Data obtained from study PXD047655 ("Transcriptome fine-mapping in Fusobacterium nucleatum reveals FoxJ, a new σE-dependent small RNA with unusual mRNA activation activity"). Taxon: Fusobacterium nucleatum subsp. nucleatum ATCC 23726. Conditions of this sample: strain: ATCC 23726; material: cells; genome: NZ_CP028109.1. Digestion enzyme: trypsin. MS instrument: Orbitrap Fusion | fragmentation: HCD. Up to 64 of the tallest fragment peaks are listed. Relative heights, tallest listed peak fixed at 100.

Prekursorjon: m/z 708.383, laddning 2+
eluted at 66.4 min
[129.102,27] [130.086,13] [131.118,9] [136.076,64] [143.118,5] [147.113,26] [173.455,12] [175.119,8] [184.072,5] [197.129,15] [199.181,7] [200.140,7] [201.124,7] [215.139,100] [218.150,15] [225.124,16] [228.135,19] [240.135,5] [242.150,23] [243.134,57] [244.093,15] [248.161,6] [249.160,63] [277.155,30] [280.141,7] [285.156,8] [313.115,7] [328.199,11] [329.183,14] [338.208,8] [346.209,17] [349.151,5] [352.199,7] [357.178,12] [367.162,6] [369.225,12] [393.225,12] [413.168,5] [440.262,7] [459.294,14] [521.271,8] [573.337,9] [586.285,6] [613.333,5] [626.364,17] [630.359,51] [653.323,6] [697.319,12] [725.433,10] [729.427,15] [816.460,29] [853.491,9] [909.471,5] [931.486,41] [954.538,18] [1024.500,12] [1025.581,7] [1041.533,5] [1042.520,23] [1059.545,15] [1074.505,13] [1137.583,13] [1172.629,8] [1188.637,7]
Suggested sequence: INYATQVSVAPPR [secure, 99%]
Calculated mass: 1414.7569 Da
Share of listed intensity explained: 18%
Protein: GTPase Der (der, D5RC56)
Residues: 384-396
Organism: Fusobacterium nucleatum
Order not shown by the fragments: I1-N2, S8-V9
Annotation:
[129.102,27] [none] [130.086,13] [none] [131.118,9] [none] [136.076,64] [immonium Y] [143.118,5] [none] [147.113,26] [none] [173.455,12] [none] [175.119,8] [y(1)] [184.072,5] [none] [197.129,15] [none] [199.181,7] [none] [200.140,7] [a(2)] [201.124,7] [none] [215.139,100] [none] [218.150,15] [none] [225.124,16] [none] [228.135,19] [b(2)] [240.135,5] [none] [242.150,23] [none] [243.134,57] [none] [244.093,15] [none] [248.161,6] [none] [249.160,63] [none] [277.155,30] [none] [280.141,7] [none] [285.156,8] [none] [313.115,7] [none] [328.199,11] [none] [329.183,14] [none] [338.208,8] [none] [346.209,17] [none] [349.151,5] [none] [352.199,7] [y(3)-NH3] [357.178,12] [none] [367.162,6] [none] [369.225,12] [y(3)] [393.225,12] [none] [413.168,5] [none] [440.262,7] [y(4)] [459.294,14] [none] [521.271,8] [none] [573.337,9] [none] [586.285,6] [none] [613.333,5] [none] [626.364,17] [y(6)] [630.359,51] [none] [653.323,6] [none] [697.319,12] [none] [725.433,10] [y(7)] [729.427,15] [none] [816.460,29] [none] [853.491,9] [y(8)] [909.471,5] [none] [931.486,41] [none] [954.538,18] [y(9)] [1024.500,12] [none] [1025.581,7] [y(10)] [1041.533,5] [none] [1042.520,23] [none] [1059.545,15] [none] [1074.505,13] [none] [1137.583,13] [none] [1172.629,8] [none] [1188.637,7] [y(11)]